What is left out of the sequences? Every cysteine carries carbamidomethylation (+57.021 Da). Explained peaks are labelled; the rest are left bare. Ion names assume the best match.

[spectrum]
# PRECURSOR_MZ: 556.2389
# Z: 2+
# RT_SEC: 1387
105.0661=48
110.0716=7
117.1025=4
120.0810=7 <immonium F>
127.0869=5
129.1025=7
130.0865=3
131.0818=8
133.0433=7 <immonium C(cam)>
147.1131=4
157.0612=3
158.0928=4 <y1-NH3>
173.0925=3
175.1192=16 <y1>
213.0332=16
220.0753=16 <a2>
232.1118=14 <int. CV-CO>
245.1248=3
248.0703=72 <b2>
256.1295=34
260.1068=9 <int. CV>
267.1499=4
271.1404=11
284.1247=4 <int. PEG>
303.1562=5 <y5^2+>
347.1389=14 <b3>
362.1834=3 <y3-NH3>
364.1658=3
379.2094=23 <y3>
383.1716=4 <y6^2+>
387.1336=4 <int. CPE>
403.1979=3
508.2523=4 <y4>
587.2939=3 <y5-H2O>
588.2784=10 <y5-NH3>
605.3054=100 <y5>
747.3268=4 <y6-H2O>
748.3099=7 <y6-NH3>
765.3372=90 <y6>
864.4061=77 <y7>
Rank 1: SCVCPEGFR
Match confidence: confident, 99%
Mods: only the fixed ones; Molecular formula: C45H70N14O15S2; Error: +4.1 ppm; Bond coverage: 6 of 8

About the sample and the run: The sample material stems from Homo sapiens. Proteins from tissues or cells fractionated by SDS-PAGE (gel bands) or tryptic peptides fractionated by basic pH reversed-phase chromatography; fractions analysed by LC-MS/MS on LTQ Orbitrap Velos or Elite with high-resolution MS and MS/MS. Sample details: clinical group: histologically normal; time: adult; material: kidney; extract: basic reversed-phase peptide fractionation; method: basic reversed-phase fractionation, LTQ Orbitrap Velos; fraction: 21. The peptide ions were fragmented by HCD.